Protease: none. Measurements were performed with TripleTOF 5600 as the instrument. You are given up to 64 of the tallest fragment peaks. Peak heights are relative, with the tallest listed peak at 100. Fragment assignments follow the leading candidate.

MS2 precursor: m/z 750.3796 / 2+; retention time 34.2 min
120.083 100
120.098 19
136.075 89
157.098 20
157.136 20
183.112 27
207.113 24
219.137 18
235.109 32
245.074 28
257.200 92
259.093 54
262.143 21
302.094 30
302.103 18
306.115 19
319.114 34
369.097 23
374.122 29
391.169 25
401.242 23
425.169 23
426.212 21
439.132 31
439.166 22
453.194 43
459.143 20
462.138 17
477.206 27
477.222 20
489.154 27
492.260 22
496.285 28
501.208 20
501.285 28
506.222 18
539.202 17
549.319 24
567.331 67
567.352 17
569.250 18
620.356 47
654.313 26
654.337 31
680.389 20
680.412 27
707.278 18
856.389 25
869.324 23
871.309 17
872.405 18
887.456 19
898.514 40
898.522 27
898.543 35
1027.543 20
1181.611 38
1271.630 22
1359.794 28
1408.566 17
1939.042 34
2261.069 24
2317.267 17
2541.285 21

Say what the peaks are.
120.08 [F immonium]; 567.33 [y5]; 898.51 [y8]; 496.29 [y4]; 680.41 [y6]; 1271.63 [y11]; 1027.54 [y9]

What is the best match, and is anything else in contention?
LDDEEFALANHLI (secure)

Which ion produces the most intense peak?
m/z: 120.083 | Ion: F immonium | Description: the immonium ion of phenylalanine

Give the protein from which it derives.
EH domain-containing protein 1 (EHD1, Q9H4M9), residues 496 to 508.